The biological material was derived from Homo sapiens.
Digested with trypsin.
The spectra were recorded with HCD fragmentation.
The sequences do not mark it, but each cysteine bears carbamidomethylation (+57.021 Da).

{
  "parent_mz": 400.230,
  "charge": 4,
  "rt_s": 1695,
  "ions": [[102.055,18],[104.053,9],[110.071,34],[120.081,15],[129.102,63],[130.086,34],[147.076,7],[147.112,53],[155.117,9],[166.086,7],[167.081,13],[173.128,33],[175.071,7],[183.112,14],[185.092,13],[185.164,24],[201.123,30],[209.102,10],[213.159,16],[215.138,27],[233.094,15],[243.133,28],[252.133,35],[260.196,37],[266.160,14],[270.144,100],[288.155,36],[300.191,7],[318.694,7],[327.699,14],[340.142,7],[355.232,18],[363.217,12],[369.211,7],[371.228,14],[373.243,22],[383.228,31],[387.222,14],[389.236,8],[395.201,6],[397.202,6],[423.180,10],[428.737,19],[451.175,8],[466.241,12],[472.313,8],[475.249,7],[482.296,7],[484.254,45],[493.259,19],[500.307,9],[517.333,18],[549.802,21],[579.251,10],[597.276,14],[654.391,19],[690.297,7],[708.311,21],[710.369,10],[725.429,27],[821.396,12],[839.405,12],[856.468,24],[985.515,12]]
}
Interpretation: LSSLVIQ[Deamidated]MAHKEIK
How sure: 99%
Lower-ranked matches: nothing close
Calculated monoisotopic mass: 1596.8909 Da; Explained intensity: 78%; Protein: A-kinase anchor protein 4 (AKAP4, Q5JQC9); Neutral mass: 1596.891 Da; Residues the ladder does not order: L1-S2, L4-V5
Identified fragments: 102.055 = imm. E, 104.053 = imm. M, 110.071 = imm. H, 129.102 = y1-18, 130.086 = y1-17, 147.076 = internal SS-28, 147.112 = y1, 173.128 = a2, 175.071 = internal SS, 183.112 = b2-18, 185.164 = internal LV-28, 201.123 = b2, 209.102 = internal AH, 213.159 = internal LV, 215.138 = internal IQ[Deamidated]-28, 243.133 = internal IQ[Deamidated], 260.196 = y2, 266.160 = internal HK, 270.144 = b3-18, 288.155 = b3, 300.191 = internal SLV, 318.694 = y5-18^2, 327.699 = y5^2, 340.142 = internal MAH, 363.217 = y6^2, 371.228 = y3-18, 383.228 = b4-18, 387.222 = internal SSLV, 389.236 = y3, 395.201 = internal HKE, 428.737 = y7^2, 466.241 = internal AHKE, 472.313 = a5, 482.296 = b5-18, 484.254 = y8-18^2, 493.259 = y8^2, 500.307 = b5, 517.333 = y4, 549.802 = y9^2, 654.391 = y5, 725.429 = y6, 856.468 = y7, 985.515 = y8